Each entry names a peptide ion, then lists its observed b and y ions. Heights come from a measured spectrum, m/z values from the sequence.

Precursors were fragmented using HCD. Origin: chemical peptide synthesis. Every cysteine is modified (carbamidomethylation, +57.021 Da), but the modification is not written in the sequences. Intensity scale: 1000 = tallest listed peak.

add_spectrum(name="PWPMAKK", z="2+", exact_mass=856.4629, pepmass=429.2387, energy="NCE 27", msms=[(147.11, 74, "y1+"), (275.21, 32, "y2+"), (284.14, 473, "b2+"), (287.67, 27, "y5++"), (346.24, 35, "y3+"), (380.71, 28, "y6++"), (477.29, 24, "y4+"), (512.23, 6, "b4+"), (574.34, 1000, "y5+"), (583.27, 21, "b5+"), (711.36, 12, "b6+"), (760.42, 91, "y6+")])

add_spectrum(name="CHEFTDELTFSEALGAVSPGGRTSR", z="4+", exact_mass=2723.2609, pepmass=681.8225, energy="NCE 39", msms=[(175.12, 226, "y1+"), (244.14, 18, "y7+++"), (262.15, 18, "y2+"), (298.10, 22, "b2+"), (363.20, 24, "y3+"), (365.70, 115, "y7++"), (409.22, 147, "y8++"), (427.14, 25, "b3+"), (458.75, 115, "y9++"), (494.27, 161, "y10++"), (522.78, 1000, "y11++"), (567.23, 32, "b9++"), (579.32, 446, "y12++"), (614.84, 350, "y13++"), (633.34, 26, "y6+"), (675.26, 89, "b5+"), (679.36, 142, "y14++"), (722.88, 329, "y15++"), (730.40, 70, "y7+"), (796.41, 198, "y16++"), (817.43, 56, "y8+"), (916.50, 25, "y9+"), (1044.55, 21, "y11+"), (1133.46, 134, "b9+")])

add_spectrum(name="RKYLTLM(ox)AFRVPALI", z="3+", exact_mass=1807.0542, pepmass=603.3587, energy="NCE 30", msms=[(132.10, 299, "y1+"), (245.19, 140, "y2+"), (388.24, 22, "b6++"), (413.28, 36, "y4+"), (461.76, 17, "b7++"), (561.35, 19, "b4+"), (648.87, 54, "b10++"), (662.40, 30, "b5+"), (668.45, 15, "y6+"), (698.40, 144, "b11++"), (775.48, 41, "b6+"), (782.45, 1000, "b13++"), (815.51, 46, "y7+"), (838.99, 607, "b14++"), (886.55, 87, "y8+"), (1033.59, 58, "y9+")])

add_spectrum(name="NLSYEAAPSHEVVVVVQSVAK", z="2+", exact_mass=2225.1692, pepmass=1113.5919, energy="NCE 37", msms=[(147.11, 308, "y1+"), (218.15, 440, "y2+"), (228.13, 1000, "b2+"), (315.17, 413, "b3+"), (317.22, 125, "y3+"), (404.25, 257, "y4+"), (532.31, 139, "y5+"), (607.27, 84, "b5+"), (631.38, 253, "y6+"), (649.80, 91, "b12++"), (678.31, 102, "b6+"), (699.34, 124, "b13++"), (730.45, 210, "y7+"), (829.51, 200, "y8+"), (928.58, 178, "y9+"), (1027.65, 134, "y10+"), (1156.69, 87, "y11+"), (1199.53, 212, "b11+"), (1298.60, 212, "b12+"), (1397.67, 264, "b13+"), (1477.84, 230, "y14+"), (1496.74, 235, "b14+"), (1595.81, 89, "b15+")])

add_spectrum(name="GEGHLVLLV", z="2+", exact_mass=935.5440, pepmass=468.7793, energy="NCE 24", msms=[(118.09, 471, "y1+"), (187.07, 13, "b2+"), (231.17, 292, "y2+"), (297.16, 3, "b6++"), (344.25, 22, "y3+"), (353.70, 116, "b7++"), (381.15, 11, "b4+"), (410.24, 203, "b8++"), (494.24, 35, "b5+"), (593.30, 182, "b6+"), (706.39, 1000, "b7+"), (750.49, 8, "y7+"), (819.47, 729, "b8+")])

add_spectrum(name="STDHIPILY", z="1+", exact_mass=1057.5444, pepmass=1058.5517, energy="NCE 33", msms=[(182.08, 6, "y1+"), (295.17, 54, "y2+"), (408.25, 4, "y3+"), (441.17, 1000, "b4+"), (505.30, 81, "y4+"), (554.26, 566, "b5+"), (618.39, 17, "y5+"), (651.31, 46, "b6+"), (764.39, 56, "b7+"), (877.48, 23, "b8+")])

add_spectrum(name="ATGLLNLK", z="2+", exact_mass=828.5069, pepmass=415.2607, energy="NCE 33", msms=[(147.11, 234, "y1+"), (173.09, 357, "b2+"), (230.11, 26, "b3+"), (244.17, 80, "y4++"), (260.20, 156, "y2+"), (300.71, 18, "y5++"), (374.24, 295, "y3+"), (379.74, 56, "y7++"), (487.32, 428, "y4+"), (600.41, 191, "y5+"), (657.43, 1000, "y6+"), (758.48, 135, "y7+")])

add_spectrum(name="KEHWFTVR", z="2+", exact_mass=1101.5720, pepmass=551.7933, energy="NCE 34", msms=[(175.12, 1000, "y1+"), (258.14, 77, "b2+"), (274.19, 42, "y2+"), (375.24, 125, "y3+"), (395.20, 108, "b3+"), (423.22, 759, "y6++"), (487.75, 58, "y7++"), (522.30, 467, "y4+"), (581.28, 36, "b4+"), (708.38, 675, "y5+"), (845.44, 272, "y6+")])

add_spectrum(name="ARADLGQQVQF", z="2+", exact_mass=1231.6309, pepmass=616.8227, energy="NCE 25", msms=[(166.09, 122, "y1+"), (292.66, 11, "b6++"), (294.14, 329, "y2+"), (356.69, 192, "b7++"), (393.21, 62, "y3+"), (414.21, 56, "b4+"), (420.72, 487, "b8++"), (470.25, 307, "b9++"), (521.27, 30, "y4+"), (527.29, 120, "b5+"), (534.28, 153, "b10++"), (584.32, 77, "b6+"), (712.37, 301, "b7+"), (819.44, 12, "y7+"), (840.43, 738, "b8+"), (939.50, 1000, "b9+"), (1067.56, 133, "b10+")])

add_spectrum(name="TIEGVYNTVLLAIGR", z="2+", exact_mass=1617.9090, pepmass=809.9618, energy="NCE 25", msms=[(175.12, 73, "y1+"), (215.14, 448, "b2+"), (232.14, 290, "y2+"), (344.18, 152, "b3+"), (345.22, 143, "y3+"), (401.20, 254, "b4+"), (416.26, 316, "y4+"), (500.27, 229, "b5+"), (529.35, 190, "y5+"), (642.43, 322, "y6+"), (663.33, 63, "b6+"), (702.90, 331, "y13++"), (741.50, 186, "y7+"), (842.55, 212, "y8+"), (956.59, 449, "y9+"), (1090.58, 47, "b10+"), (1119.65, 1000, "y10+"), (1218.72, 88, "y11+"), (1275.74, 397, "y12+"), (1387.78, 44, "b13+"), (1404.78, 302, "y13+")])

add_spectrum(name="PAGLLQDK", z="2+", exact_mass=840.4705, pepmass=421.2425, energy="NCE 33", msms=[(147.11, 206, "y1+"), (169.10, 350, "b2+"), (226.12, 299, "b3+"), (262.14, 278, "y2+"), (339.20, 206, "b4+"), (390.20, 292, "y3+"), (452.29, 78, "b5+"), (503.28, 318, "y4+"), (580.35, 17, "b6+"), (616.37, 81, "y5+"), (673.39, 771, "y6+"), (695.37, 20, "b7+"), (744.43, 1000, "y7+")])